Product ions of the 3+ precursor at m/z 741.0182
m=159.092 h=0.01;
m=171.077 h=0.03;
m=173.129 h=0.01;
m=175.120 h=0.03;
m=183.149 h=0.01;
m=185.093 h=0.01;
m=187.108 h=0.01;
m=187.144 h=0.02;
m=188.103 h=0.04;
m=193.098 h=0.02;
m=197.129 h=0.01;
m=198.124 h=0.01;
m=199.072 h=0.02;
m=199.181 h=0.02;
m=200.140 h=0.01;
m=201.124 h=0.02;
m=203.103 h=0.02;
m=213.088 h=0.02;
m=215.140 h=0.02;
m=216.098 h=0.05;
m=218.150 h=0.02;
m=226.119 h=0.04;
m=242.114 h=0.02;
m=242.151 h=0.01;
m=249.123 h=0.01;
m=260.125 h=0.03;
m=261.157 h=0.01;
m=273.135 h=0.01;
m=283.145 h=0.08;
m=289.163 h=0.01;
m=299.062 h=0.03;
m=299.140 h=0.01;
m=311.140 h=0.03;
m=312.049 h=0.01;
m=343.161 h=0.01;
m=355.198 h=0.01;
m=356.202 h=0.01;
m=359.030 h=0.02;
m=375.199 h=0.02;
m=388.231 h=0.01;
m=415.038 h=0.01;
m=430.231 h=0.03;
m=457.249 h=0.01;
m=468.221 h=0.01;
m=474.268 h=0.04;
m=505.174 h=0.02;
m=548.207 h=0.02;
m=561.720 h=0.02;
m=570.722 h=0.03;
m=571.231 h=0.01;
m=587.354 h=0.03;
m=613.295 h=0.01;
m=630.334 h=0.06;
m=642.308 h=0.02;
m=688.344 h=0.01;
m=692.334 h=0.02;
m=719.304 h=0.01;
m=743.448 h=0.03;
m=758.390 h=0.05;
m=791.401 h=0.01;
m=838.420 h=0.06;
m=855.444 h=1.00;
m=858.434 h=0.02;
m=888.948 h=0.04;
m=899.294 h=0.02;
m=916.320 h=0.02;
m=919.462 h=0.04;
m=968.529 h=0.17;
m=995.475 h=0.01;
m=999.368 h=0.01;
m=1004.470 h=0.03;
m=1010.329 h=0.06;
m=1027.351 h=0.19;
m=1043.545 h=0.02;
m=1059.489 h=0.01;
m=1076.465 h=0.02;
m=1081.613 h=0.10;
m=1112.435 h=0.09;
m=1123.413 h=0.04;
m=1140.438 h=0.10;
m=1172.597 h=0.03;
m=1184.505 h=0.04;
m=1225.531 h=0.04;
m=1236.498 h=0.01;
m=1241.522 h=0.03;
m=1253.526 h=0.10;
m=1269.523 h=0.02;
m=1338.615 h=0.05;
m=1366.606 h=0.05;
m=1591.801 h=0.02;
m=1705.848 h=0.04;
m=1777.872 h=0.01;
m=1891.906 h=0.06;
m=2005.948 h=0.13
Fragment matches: no ion series assigned
Putative peptide: no reliable match
Measured neutral mass: 2220.033 Da

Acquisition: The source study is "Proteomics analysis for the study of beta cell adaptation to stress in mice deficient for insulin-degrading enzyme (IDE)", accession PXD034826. The sample was taken from Mus musculus. Experimental condition: strain: NOD; material: pancreatic islets. Peptides were produced with trypsin as the protease. These spectra were measured on timsTOF. Fragments with a clear isotope pattern were recalculated as singly charged ions.